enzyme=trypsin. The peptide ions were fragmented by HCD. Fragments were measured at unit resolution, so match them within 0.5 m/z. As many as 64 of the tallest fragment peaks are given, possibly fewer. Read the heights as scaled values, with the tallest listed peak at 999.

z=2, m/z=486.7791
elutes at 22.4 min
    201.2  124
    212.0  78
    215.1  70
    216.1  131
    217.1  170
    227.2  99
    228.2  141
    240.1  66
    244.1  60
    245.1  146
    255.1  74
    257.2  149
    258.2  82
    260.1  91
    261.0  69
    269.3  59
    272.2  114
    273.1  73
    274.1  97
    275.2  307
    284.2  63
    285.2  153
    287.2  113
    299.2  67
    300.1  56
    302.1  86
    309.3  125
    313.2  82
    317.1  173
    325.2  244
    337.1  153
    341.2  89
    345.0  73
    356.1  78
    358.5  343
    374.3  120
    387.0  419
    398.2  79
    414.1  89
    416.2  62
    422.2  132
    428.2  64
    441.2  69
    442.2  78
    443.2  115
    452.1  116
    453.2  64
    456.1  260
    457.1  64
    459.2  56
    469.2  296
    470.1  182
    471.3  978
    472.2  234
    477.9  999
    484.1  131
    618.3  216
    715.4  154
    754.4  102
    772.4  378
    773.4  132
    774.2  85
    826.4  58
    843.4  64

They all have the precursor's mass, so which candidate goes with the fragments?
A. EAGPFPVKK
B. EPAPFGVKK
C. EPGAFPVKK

Answer: A

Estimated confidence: confident, 99%
Assignments:
201.2  b2
240.1  b3-H2O
257.2  y2-H2O
275.2  y2
337.1  b4-H2O
358.5  y6(2+)
374.3  y3
387.0  y7(2+)
471.3  y4
472.2  y4 13C
477.9  p-H2O(2+)
484.1  b5-H2O
618.3  y5
715.4  y6
772.4  y7
773.4  y7 13C
843.4  y8